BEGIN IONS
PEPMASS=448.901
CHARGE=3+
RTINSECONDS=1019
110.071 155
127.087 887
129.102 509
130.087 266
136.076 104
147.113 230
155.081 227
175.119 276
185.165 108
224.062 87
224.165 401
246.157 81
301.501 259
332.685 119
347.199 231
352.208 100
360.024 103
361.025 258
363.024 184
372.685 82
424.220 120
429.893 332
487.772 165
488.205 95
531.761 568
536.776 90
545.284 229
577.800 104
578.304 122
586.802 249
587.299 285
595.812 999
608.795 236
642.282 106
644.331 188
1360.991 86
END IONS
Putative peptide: GPTDRDVDRVSK
Conf.: firm
Other contenders: -
Mods: none | Explained intensity: 56% | Bonds covered: 6 of 11 | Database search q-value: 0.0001 | Protein's organism: Streptomyces peucetius | Precursor neutral mass: 1343.681 Da | Residues the ladder does not order: R5-D6, V7-S11
Fragment annotation: {"a2": 127.087, "y1-H2O": 129.102, "y1-NH3": 130.087, "y1": 147.113, "b2": 155.081, "y6 2+": 352.208, "y11 3+": 429.893, "y8 2+": 487.772, "y9-NH3 2+": 536.776, "y9 2+": 545.284, "y10-H2O 2+": 586.802, "y10-NH3 2+": 587.299, "y10 2+": 595.812, "b6": 642.282, "y11 2+": 644.331}

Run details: The sample was obtained from Streptomyces peucetius subsp. caesius. Protease: trypsin. How were the spectra acquired? On Q Exactive HF, using HCD.